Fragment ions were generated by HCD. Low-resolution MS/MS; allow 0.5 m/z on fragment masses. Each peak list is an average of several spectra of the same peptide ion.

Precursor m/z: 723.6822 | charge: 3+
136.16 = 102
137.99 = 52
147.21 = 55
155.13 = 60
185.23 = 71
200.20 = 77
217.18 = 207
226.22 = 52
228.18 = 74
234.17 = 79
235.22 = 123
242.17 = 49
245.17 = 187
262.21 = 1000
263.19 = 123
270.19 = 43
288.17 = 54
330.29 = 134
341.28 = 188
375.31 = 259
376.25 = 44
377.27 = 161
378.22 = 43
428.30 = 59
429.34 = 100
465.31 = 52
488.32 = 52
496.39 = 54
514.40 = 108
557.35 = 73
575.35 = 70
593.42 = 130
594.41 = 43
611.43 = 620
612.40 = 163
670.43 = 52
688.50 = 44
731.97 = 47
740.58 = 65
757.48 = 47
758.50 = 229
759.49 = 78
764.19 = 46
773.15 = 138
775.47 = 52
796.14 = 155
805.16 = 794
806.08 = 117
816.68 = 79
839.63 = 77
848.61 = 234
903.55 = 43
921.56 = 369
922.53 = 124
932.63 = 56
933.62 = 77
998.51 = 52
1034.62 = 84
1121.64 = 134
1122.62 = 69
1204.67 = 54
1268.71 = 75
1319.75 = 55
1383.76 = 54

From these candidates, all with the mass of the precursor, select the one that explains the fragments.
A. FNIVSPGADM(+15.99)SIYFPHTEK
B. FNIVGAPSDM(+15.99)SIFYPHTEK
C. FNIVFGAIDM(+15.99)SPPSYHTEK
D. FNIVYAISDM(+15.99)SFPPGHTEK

A. b and y ions with a match: 14 for A, 12 for B, 7 for C and 6 for D.

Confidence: very high
Fragment ions:
| m/z | ion |
|---|---|
| 136.16 | immonium Y |
| 147.21 | y1 |
| 234.17 | a2 |
| 245.17 | b2-NH3 |
| 262.21 | b2 |
| 375.31 | b3 |
| 376.25 | b3 M+1 |
| 377.27 | y3 |
| 378.22 | y3 M+1 |
| 496.39 | y4-H2O |
| 514.40 | y4 |
| 593.42 | y5-H2O |
| 611.43 | y5 |
| 612.40 | y5 M+1 |
| 758.50 | y6 |
| 759.49 | y6 M+1 |
| 796.14 | y14-H2O++ |
| 805.16 | y14++ |
| 839.63 | y15-H2O++ |
| 848.61 | y15++ |
| 903.55 | y7-H2O |
| 921.56 | y7 |
| 922.53 | y7 M+1 |
| 1034.62 | y8 |
| 1121.64 | y9 |
| 1122.62 | y9 M+1 |
| 1268.71 | y10 |
| 1383.76 | y11 |